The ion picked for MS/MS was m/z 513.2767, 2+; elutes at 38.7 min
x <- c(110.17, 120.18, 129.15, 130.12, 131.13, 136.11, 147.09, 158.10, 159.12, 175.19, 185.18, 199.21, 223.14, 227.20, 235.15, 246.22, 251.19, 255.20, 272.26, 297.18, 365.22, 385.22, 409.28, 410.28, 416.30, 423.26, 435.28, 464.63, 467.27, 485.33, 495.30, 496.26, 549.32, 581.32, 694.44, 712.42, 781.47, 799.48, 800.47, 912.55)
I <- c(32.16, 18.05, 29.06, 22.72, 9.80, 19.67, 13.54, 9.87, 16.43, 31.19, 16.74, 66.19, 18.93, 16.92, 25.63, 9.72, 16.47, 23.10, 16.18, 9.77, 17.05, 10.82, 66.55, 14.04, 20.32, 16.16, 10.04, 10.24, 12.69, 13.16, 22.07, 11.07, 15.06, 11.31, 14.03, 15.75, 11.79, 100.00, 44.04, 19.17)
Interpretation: LLSYNYPR
Match confidence: almost certain, 99%
Modifications: none
Formula: C48H72N12O13
Matched intensity: 46%
Bonds covered: 7 of 7
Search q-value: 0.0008
Source protein: Uncharacterized protein (Tb08.10K10.250, Q57YT8)
Measured neutral mass: 1024.539 Da
Order taken from the database: none
Interpreted peaks: y1 = 175.19; y2 = 272.26; y3 = 435.28; y4 = 549.32; y5 = 712.42; y6 = 799.48; y7 = 912.55; b2 = 227.20; y2-NH3 = 255.20; y5-H2O = 694.44; y6-H2O = 781.47; a2 = 199.21; imm. Y = 136.11; y6 iso1 = 800.47

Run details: Organism: Trypanosoma brucei. Conditions of this sample: strain: procyclic form 29-13; material: mitochondrial extract; extract: streptavidin pulldown of biotinylated proteins; genotype: RESC8-TurboID, RESC14 RNAi. Digestion of the proteins employed trypsin. Which instrument and fragmentation? Orbitrap Fusion Lumos and HCD. Low-resolution MS/MS; allow 0.5 m/z on fragment masses.